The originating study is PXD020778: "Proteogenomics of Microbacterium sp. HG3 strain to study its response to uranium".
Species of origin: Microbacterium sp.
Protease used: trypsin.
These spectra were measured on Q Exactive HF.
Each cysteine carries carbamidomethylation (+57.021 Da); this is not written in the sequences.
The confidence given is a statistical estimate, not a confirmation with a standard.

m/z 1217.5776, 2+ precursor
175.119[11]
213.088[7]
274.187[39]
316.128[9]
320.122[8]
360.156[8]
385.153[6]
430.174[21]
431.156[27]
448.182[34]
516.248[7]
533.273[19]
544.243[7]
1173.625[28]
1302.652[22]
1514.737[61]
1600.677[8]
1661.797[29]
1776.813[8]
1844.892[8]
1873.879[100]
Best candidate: QGFDIPDFPDEPTSLEEKDVR
Est. probability: 0.90
Mods: none
Elemental formula: C107H160N26O39
Error: +2.9 ppm
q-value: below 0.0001
Stretches of unproven order: Q1-D4, P9-D10, P12-D19
Annotated peaks: 175.119 is y1+, 213.088 is int. PD, 274.187 is y2+, 316.128 is b3-NH3+, 320.122 is int. GFD, 360.156 is int. PDF, 430.174 is b4-H2O+, 431.156 is b4-NH3+, 448.182 is b4+, 544.243 is b5-NH3+, 1173.625 is y10+, 1302.652 is y11+, 1514.737 is y13+, 1661.797 is y14+, 1776.813 is y15+, 1873.879 is y16+